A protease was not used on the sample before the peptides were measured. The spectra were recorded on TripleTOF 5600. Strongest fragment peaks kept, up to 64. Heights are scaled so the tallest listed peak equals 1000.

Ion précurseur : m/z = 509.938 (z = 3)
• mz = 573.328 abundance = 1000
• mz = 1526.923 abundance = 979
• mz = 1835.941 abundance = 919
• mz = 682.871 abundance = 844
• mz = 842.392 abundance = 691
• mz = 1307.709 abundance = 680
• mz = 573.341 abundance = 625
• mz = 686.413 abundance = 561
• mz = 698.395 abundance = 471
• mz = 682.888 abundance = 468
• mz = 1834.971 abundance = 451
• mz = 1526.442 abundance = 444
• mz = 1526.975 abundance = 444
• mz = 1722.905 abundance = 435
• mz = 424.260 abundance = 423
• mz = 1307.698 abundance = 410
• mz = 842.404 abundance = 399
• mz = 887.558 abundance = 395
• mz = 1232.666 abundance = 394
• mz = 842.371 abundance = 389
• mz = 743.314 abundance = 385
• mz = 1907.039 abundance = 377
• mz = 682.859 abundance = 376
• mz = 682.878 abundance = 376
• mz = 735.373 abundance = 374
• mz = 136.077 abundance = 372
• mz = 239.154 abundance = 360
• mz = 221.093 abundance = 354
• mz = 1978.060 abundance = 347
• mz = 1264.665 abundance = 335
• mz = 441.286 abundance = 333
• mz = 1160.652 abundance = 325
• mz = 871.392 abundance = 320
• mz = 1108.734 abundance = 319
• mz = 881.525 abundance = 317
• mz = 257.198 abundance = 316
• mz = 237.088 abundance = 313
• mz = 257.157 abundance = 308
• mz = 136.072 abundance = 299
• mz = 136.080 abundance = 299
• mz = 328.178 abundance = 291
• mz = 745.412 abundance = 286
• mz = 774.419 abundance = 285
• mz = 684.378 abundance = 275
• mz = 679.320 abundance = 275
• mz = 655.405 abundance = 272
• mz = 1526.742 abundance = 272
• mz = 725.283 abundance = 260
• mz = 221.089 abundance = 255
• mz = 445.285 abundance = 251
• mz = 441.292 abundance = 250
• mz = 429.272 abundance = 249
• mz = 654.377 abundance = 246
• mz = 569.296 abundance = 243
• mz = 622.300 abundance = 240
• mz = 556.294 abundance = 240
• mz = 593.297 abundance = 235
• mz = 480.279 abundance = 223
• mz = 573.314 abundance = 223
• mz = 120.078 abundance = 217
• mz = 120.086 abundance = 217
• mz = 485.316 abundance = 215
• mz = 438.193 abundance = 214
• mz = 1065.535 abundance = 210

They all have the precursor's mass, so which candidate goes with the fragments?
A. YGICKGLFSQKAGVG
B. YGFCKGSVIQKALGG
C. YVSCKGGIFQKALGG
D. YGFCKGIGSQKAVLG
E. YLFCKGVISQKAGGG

B. The number of matched b and y ions is 6 for A, 11 for B, 4 for C, 5 for D and 3 for E.

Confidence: 0.99
Peak assignments:
682.871  y14++
842.392  b8
1307.709  y13
573.341  y6
686.413  y7
698.395  b13++
743.314  b7
136.077  Imm-Y
221.093  b2
1264.665  b12-H2O
441.286  int. IQKA
1160.652  y12
725.283  b7-H2O
445.285  y5
654.377  y13++
556.294  y6-NH3
120.078  Imm-F
1065.535  b10-H2O